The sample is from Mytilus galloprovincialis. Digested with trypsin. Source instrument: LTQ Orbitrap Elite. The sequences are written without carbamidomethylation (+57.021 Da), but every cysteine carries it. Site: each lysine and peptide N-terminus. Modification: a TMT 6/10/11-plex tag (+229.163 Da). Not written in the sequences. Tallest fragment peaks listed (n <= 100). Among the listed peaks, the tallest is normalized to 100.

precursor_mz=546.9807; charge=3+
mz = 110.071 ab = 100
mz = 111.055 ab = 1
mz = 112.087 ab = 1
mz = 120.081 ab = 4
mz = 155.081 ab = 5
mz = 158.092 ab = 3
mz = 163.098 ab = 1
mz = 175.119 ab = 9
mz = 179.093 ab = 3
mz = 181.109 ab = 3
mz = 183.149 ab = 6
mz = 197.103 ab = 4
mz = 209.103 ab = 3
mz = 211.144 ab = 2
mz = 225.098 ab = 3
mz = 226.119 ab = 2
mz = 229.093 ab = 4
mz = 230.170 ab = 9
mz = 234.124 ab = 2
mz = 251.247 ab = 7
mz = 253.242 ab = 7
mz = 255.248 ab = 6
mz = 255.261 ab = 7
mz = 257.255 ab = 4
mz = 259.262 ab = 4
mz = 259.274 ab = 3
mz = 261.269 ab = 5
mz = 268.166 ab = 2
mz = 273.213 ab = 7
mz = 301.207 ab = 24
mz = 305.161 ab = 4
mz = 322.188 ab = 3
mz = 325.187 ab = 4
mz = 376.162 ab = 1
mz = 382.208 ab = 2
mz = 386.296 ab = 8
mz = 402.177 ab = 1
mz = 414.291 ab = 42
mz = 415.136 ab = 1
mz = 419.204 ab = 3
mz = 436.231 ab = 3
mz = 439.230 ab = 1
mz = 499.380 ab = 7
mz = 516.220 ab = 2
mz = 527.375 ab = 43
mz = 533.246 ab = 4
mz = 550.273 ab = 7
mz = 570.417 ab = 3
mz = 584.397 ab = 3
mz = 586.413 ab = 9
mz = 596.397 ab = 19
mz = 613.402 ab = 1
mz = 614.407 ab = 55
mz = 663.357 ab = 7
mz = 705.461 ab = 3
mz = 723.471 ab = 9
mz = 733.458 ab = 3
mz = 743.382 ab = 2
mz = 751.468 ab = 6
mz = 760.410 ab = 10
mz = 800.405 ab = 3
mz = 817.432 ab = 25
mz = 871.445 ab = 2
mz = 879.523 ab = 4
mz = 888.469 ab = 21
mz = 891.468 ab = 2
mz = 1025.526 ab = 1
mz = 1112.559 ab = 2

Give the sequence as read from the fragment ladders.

The precursor m/z of 546.9807 at charge 3+ translates to a neutral mass of 1637.920 Da.

y ions in order from the C-terminus, measured from water plus a proton (19.018):
y1 175.119: +156.101 = R
y2 322.188: +147.069 = F
y3 436.231: +114.043 = N
y4 550.273: +114.042 = N
y5 663.357: +113.084 = L/I
y6 760.410: +97.053 = P
y7 817.432: +57.022 = G
y8 888.469: +71.037 = A
y9 1025.526: +137.057 = H
y10 1112.559: +87.033 = S
From the last y ion up to MH+: 526.37 = residues not identified by this step

b series, read from the N-terminus, starting from a proton (1.007):
b1 301.207: +300.200 = A with the terminal +229.16
b2 414.291: +113.084 = L/I
b3 527.375: +113.084 = L/I
b4 614.407: +87.032 = S
b5 751.468: +137.061 = H
b? 879.523: +128.055 = a mass that would fit Q, or A + G

It matches ALLSHAGPLNNFR, which is 1637.920 Da by calculation. Telling L from I takes more than these masses.

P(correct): 99%
Fragment assignments: y1 = 175.119, y2 = 322.188, y3 = 436.231, y4 = 550.273, y5 = 663.357, y6 = 760.410, y7 = 817.432, y8 = 888.469, y9 = 1025.526, y10 = 1112.559, b1 = 301.207, b2 = 414.291, b3 = 527.375, b4 = 614.407, b5 = 751.468, b7 = 879.523, y1-NH3 = 158.092, y2-NH3 = 305.161, y3-NH3 = 419.204, y4-NH3 = 533.246, y6-NH3 = 743.382, y7-NH3 = 800.405, y8-NH3 = 871.445, b4-H2O = 596.397, b5-H2O = 733.458, a1 = 273.213, a2 = 386.296, a3 = 499.380, a4 = 586.413, a5 = 723.471, int GP = 155.081, int HA-CO = 181.109, int PL-CO = 183.149, int SH-CO = 197.103, int HA = 209.103, int PL = 211.144, int SH = 225.098, int AGP = 226.119, int NN = 229.093, int GPL = 268.166, int PLN = 325.187, int NNF = 376.162, int GPLN = 382.208, int PLNN = 439.230, Imm-H = 110.071, Imm-R-NH3 = 112.087, Imm-F = 120.081, intact tag = 230.170